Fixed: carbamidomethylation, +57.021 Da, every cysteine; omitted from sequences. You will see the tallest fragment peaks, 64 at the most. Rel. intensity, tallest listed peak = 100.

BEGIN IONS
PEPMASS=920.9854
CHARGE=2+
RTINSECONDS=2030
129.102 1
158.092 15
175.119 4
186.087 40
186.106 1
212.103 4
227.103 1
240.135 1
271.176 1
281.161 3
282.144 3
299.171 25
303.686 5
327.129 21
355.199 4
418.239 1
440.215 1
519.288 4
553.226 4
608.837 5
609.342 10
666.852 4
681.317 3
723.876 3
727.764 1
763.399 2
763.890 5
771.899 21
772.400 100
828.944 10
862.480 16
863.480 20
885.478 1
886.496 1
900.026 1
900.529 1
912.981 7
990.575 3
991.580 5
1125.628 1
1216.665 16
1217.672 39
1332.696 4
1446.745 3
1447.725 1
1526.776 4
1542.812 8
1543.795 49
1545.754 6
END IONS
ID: NAIPNDPEKPFVTSGVR, probability 99%
Modifications: none; Theoretical neutral mass: 1839.9479 Da; Matched intensity: 39%; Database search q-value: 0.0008; Measured neutral mass: 1839.956 Da; Stretches of unproven order: N1-A2, P4-D6, P7-E8, P10-V12, S14-V16
Peaks accounted for:
175.119 y1+
418.239 y4+
519.288 y5+
862.480 y8+
990.575 y9+
1216.665 y11+
608.837 y11++
771.899 y14++
186.087 b2+
299.171 b3+
281.161 b3-H2O+
282.144 b3-NH3+
158.092 a2+
271.176 a3+
327.129 PND internal
355.199 PEK internal
440.215 IPND internal
553.226 PNDPE internal
681.317 PNDPEK internal

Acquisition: Sample origin: Burkholderia sp. H5.7(2011). Conditions of this sample: strain: SRS-46; genome: SAMN08567954; material: cells; treatment: uranyl nitrate; dose: 1000 µM uranium; time: 1 day; medium: 4 M medium with 0.04% yeast extract. Proteins were digested with trypsin. Source instrument: Q Exactive.